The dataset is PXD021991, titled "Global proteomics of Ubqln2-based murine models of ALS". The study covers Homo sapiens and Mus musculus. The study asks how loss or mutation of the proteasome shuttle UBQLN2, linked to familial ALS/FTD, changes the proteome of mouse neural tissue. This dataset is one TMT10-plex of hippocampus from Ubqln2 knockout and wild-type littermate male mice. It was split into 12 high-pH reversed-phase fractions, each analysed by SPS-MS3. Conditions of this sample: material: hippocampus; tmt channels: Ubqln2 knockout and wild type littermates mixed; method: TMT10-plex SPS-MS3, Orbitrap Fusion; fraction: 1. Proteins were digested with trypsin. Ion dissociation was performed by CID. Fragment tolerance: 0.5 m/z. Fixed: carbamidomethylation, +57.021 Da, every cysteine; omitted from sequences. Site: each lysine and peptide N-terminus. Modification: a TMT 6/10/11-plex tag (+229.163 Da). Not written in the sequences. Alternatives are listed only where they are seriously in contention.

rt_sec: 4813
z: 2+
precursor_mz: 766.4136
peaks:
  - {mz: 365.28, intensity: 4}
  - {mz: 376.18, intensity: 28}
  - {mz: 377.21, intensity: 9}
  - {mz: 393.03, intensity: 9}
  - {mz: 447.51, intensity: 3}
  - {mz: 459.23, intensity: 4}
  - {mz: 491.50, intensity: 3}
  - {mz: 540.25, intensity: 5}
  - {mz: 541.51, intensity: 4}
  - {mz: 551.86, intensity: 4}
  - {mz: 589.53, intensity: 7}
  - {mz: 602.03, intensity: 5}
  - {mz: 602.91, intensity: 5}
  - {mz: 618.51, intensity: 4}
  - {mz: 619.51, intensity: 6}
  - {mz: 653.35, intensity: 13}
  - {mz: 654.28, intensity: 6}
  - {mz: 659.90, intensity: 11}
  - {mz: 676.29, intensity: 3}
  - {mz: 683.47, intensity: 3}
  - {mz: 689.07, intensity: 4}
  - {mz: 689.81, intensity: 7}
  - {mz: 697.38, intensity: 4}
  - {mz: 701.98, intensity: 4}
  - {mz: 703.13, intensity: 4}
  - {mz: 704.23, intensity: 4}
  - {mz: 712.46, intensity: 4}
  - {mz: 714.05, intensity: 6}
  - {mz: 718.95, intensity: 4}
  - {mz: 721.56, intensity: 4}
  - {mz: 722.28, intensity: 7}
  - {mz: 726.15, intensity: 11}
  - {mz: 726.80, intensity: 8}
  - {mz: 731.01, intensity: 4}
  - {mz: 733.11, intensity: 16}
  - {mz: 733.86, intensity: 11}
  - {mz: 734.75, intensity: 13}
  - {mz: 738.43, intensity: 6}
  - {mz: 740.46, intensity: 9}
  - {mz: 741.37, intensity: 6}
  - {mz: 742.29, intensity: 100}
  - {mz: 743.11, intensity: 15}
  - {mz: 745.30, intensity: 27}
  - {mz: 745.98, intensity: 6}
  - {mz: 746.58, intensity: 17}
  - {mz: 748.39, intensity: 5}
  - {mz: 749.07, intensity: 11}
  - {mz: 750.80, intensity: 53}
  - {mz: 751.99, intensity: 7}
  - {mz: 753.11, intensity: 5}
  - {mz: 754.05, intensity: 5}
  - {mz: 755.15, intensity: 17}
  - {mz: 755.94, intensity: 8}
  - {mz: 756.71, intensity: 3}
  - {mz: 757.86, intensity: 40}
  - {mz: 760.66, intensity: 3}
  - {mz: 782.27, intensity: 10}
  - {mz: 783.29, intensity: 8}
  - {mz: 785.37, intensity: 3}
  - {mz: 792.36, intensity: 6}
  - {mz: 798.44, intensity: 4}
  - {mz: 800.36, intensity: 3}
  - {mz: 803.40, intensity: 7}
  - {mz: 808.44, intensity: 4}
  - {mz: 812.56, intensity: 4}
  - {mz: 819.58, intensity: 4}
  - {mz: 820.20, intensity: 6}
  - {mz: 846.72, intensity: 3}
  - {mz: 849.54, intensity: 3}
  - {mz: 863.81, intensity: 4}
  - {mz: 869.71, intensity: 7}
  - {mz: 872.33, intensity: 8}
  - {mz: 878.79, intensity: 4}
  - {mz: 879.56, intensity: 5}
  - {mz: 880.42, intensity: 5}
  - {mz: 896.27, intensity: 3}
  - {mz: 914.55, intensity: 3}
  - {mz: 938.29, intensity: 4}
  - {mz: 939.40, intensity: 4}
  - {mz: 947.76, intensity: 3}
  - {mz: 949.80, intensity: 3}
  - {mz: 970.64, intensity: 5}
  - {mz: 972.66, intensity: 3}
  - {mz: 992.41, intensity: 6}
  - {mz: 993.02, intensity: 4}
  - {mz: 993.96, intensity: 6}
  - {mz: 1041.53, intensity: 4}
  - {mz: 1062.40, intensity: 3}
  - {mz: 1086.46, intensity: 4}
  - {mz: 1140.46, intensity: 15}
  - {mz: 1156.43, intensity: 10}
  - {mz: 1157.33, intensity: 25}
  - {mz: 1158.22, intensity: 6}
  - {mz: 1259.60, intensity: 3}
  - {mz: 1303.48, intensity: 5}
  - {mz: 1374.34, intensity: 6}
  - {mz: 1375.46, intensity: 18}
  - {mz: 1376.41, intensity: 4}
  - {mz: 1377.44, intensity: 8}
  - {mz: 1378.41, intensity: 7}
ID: YFLEMQDK
Confidence: 99%
Next best: none
Formula: C65[13C]8H112N12[15N]2O19S
Theoretical neutral mass: 1530.8158 Da
Protein: Microtubule-associated serine/threonine-protein kinase 3 (Mast3, Q3U214)
Location: 260-267
Taxon: Mus musculus
Observed mass: 1530.813 Da
Order not shown by the fragments: M5-Q6
Peak identities: 376.18 [y1]; 653.35 [b3]; 782.27 [b4]; 1156.43 [b7]; 377.21 [y1 isotope]; 393.03 [b1]; 992.41 [y6]; 654.28 [b3 isotope]; 540.25 [b2]; 365.28 [a1]; 1041.53 [b6]